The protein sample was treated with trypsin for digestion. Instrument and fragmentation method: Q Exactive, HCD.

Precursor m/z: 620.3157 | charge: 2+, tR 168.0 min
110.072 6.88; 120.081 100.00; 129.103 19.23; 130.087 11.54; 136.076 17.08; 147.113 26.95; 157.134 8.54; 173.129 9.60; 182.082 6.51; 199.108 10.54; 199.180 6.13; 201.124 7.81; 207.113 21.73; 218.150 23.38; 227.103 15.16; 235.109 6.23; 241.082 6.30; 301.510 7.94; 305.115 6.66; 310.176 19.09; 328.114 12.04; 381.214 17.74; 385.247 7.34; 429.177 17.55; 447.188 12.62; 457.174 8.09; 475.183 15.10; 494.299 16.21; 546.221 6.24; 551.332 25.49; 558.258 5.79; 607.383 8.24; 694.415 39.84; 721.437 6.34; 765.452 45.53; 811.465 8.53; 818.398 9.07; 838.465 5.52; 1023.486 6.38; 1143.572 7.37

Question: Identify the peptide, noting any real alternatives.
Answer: [Gln->pyro-Glu]-QESFASILAYK
Confidence: 0.99

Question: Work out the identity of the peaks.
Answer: 120.081 -> immonium F, 765.452 -> y7, 694.415 -> y6, 147.113 -> y1, 207.113 -> int SF-CO, 129.103 -> y1-H2O, 310.176 -> y2, 381.214 -> y3, 136.076 -> immonium Y, 494.299 -> y4, 475.183 -> b4, 447.188 -> a4, 328.114 -> b3, 130.087 -> y1-NH3, 173.129 -> int SI-CO, 607.383 -> y5, 457.174 -> b4-H2O, 201.124 -> int SI, 385.247 -> int ASIL, 241.082 -> b2, 546.221 -> b5, 235.109 -> int SF

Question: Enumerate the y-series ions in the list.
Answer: y1, y2, y3, y4, y5, y6 and y7.

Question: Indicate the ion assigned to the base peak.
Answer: The ion immonium F accounts for m/z 120.081: the immonium ion of phenylalanine.